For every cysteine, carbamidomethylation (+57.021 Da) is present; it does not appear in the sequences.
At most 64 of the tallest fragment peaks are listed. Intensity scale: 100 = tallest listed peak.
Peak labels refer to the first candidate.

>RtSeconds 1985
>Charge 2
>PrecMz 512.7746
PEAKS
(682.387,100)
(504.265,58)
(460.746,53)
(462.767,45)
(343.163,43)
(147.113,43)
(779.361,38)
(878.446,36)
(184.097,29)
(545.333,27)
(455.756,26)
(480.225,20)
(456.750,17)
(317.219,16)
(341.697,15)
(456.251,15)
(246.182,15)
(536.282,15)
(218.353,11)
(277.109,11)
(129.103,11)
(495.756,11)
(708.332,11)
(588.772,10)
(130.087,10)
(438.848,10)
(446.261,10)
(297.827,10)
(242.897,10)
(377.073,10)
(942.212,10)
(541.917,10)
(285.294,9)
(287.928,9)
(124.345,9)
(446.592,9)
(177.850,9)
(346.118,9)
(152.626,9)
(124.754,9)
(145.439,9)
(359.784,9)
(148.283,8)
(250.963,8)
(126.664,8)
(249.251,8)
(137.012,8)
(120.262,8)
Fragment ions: 147.11: y1 +K, 246.18: y2 +V, 317.22: y3 +A, 446.26: y4 +E, 545.33: y5 +V, 682.39: y6 +H, 341.70: y6²⁺, 455.76: y7²⁺ +K(succ), 343.16: b2 +NK(succ), 480.23: b3 +H, 708.33: b5 +VE, 779.36: b6 +A, 878.45: b7 +V, 129.10: y1-H2O, 130.09: y1-NH3, 504.27: prec-NH3²⁺
ID: NK(succ)HVEAVK
Certainty: 0.99
Calculated monoisotopic mass: 1023.5349 Da
Precursor error: -0.3 ppm
Matched intensity: 54%
Species: Saccharomyces cerevisiae
Order taken from the database: none

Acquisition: Organism: Saccharomyces cerevisiae. Sample details: material: mitochondria (mitoplasts); genotype: wild type; extract: anti-succinyllysine enrichment. Proteins were digested with trypsin. Run on LTQ Orbitrap Elite, fragmented with HCD.